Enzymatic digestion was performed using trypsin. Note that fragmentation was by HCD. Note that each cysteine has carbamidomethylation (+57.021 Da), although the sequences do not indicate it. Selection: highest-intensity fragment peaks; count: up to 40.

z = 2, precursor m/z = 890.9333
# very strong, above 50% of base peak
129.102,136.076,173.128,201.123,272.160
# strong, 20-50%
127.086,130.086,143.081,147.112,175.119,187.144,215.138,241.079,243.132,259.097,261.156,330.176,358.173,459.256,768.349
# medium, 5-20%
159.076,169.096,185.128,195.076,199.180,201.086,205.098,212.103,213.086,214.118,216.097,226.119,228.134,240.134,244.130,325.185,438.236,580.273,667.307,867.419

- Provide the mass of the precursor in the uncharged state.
  1779.852 Da, from (m/z − 1.00728) × 2.

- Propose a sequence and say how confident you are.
  SLAAAEEEIVTSGFDNK (very high, 99%)

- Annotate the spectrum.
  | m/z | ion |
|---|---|
| 129.102 | y1-18 |
| 130.086 | y1-17 |
| 147.112 | y1 |
| 173.128 | a2 |
| 201.123 | b2 |
| 214.118 | internal-AAA |
| 244.130 | y2-17 |
| 261.156 | y2 |
| 272.160 | b3 |
| 325.185 | b4-18 |
| 358.173 | y3-18 |
| 580.273 | y5 |
| 667.307 | y6 |
| 768.349 | y7 |
| 867.419 | y8 |